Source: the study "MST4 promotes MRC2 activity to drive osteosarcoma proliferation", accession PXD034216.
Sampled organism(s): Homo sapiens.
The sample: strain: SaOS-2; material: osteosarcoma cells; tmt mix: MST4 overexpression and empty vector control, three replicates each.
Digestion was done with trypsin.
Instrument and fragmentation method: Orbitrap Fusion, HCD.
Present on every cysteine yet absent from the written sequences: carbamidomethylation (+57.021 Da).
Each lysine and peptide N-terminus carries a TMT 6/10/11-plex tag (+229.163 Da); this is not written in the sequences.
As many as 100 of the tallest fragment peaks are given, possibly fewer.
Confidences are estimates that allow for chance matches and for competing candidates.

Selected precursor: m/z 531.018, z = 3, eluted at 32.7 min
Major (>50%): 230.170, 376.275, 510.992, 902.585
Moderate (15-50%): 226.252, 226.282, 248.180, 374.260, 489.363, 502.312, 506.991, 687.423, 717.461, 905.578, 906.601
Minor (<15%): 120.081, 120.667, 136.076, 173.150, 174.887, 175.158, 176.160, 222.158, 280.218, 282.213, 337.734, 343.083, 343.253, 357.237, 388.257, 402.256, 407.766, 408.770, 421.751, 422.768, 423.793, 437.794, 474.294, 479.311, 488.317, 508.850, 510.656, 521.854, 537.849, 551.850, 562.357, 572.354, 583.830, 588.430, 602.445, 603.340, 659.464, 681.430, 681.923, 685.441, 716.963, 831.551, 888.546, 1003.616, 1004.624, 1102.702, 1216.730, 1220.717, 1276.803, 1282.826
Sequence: KSTVEVIK (99%)
PTMs: only the fixed ones; Intensity explained: 34%; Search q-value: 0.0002; Protein match: Dystonin (DST, Q03001); Position in protein: 5446-5453; Observed mass: 1590.032 Da
Fragment matches:
m/z 230.170: whole tag
m/z 376.275: y1+
m/z 717.461: y4+
m/z 502.312: b5++
m/z 489.363: y2+
m/z 388.257: b3++
m/z 437.794: b4++
m/z 551.850: b6++
m/z 588.430: y3+
m/z 408.770: y5++
m/z 1004.624: y7+
m/z 1003.616: b5+
m/z 1102.702: b6+
m/z 337.734: b2++